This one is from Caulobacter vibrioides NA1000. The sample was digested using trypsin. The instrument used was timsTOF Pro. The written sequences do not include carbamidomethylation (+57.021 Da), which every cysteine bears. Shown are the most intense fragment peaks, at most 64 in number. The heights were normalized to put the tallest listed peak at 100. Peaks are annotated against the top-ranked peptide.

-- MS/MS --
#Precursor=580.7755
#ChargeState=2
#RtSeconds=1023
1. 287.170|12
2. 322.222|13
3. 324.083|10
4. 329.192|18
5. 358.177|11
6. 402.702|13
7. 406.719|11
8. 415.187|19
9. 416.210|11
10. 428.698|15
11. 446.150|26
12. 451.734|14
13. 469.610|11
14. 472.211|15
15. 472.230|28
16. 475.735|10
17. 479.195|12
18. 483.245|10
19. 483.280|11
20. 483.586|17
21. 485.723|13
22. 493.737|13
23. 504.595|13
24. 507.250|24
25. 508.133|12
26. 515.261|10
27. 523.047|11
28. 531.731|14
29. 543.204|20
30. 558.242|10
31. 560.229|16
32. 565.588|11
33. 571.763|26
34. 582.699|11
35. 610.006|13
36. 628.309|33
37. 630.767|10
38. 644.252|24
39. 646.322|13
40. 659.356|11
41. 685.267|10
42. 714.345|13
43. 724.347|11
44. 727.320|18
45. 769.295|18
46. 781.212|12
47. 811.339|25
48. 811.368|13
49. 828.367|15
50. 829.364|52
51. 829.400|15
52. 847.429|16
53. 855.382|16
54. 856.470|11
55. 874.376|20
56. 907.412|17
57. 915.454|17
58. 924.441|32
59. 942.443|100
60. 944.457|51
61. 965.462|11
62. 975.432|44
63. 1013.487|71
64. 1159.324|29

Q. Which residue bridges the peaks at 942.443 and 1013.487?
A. A residue mass of 71.037, that of alanine (A), matches the observed gap of 71.044.

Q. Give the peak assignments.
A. 287.17 is b3 | 415.19 is b8(2+) | 446.15 is DQSD internal | 507.25 is b10(2+) | 543.20 is PDQSD internal | 571.76 is precursor-H2O(2+) | 714.35 is b7 | 811.37 is b8-H2O | 829.36 is b8 | 874.38 is y8 | 924.44 is b9-H2O | 942.44 is b9 | 975.43 is y9 | 1013.49 is b10

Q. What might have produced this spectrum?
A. GKTPDQSDLAE
Match confidence: 99%